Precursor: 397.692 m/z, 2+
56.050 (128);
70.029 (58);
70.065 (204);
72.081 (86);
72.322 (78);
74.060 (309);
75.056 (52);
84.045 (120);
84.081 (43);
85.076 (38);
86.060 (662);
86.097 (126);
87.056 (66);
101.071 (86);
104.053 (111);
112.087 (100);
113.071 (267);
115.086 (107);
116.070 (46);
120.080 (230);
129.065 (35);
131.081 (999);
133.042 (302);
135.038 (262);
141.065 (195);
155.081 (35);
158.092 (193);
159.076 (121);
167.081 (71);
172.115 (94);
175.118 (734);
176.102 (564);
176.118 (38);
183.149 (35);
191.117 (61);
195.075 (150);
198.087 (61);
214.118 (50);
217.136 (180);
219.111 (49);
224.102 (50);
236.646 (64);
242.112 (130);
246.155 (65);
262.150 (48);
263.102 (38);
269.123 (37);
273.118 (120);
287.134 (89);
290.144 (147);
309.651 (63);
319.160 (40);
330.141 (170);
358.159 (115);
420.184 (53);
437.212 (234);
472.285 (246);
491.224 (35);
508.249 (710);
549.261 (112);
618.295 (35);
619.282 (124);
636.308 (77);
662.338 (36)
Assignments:
- y(1), 175.118
- y(2), 290.144
- y(3), 437.212
- y(4), 508.249
- y(5), 636.308
- b(2), 159.076
- b(3), 287.134
- y(1)-NH3, 158.092
- y(2)-NH3, 273.118
- y(3)-NH3, 420.184
- y(4)-NH3, 491.224
- y(5)-H2O, 618.295
- y(5)-NH3, 619.282
- y(5)-H2O(2+), 309.651
- b(2)-H2O, 141.065
- b(3)-H2O, 269.123
- a(2), 131.081
- internal AF-CO, 191.117
- internal AF, 219.111
- internal FD, 263.102
- immonium T, 74.060
- immonium Q-NH3, 84.045
- immonium Q, 101.071
- immonium R-NH3, 112.087
- immonium F, 120.080
Candidates, best first:
1. GTQAFDR 99%
Modifications: none
Chemical formula: C33H51N11O12
Monoisotopic mass: 793.3719 Da
Intensity explained: 50%
Cleavages seen: 5 of 6
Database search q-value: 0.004
Taxon: Nitrospira moscoviensis

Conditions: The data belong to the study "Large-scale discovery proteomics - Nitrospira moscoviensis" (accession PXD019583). Derived from Nitrospira moscoviensis. The sample: run type: fraction series; strain: M-1; genome: NZ_CP011801.1; material: cells; medium: NOB mineral salts medium with nitrite; setting: membrane bioreactor, steady state; extract: soluble protein fraction, high pH reversed-phase fractionated; fraction: high pH fraction 1. Cleaved with trypsin. Acquisition instrument: Q Exactive.